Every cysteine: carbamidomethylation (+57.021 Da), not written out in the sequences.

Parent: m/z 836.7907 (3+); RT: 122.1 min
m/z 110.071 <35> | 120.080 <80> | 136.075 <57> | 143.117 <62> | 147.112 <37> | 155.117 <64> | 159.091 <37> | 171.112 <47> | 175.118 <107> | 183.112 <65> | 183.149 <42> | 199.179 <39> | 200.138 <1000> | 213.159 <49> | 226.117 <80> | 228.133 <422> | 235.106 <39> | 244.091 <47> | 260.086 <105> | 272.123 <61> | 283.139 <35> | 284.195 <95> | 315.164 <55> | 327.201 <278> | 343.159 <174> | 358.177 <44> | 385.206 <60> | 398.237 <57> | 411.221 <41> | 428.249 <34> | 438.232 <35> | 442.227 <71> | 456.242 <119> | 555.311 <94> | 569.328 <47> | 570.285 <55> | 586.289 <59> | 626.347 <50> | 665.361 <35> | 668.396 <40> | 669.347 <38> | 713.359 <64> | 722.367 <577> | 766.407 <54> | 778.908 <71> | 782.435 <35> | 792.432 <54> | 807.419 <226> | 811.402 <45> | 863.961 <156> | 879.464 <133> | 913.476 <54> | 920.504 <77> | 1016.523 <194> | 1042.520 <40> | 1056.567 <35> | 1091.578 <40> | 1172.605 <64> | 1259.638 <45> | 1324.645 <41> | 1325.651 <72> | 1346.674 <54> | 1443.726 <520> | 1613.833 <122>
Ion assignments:
175.118,y1
792.432,y7
879.464,y8
1016.523,y9
1172.605,y11
1259.638,y12
1346.674,y13
1443.726,y14
722.367,y14(2+)
778.908,y15(2+)
1613.833,y16
807.419,y16(2+)
863.961,y17(2+)
920.504,y18(2+)
1091.578,y22(2+)
228.133,b2
327.201,b3
398.237,b4
570.285,b6
669.347,b7
782.435,b8
713.359,y14-H2O(2+)
438.232,b5-NH3
200.138,a2
143.117,int VA-CO
171.112,int VA
213.159,int IV
235.106,int FS
244.091,int AGD
272.123,int GDV
284.195,int IVA
343.159,int VAGD
385.206,int GDVL
110.071,imm H
120.080,imm F
Hits:
1) NIVAGDVLIGLPSSGVHSNGFSLVR: near certain, 99%
Chemical formula: C111H182N32O34
Monoisotopic mass: 2507.3496 Da
Share of listed intensity explained: 76%
Cleavages seen: 16 of 24
Precursor neutral mass: 2507.350 Da
Residues whose order the peaks leave open: N1-I2, G5-D6, G15-V16, N19-V24

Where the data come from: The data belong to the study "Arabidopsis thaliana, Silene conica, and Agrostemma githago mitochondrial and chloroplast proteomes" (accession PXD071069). Experimental condition: organism: Arabidopsis thaliana; strain: Col-0; material: purified chloroplasts from rosette leaves; time: about 9 weeks after sowing; medium: potting mix, short day (10 h light); extract: PreOmics iST lysis, S-trap tryptic digest. The digesting enzyme was trypsin. Tandem mass spectra were obtained on Q Exactive HF by means of HCD fragmentation.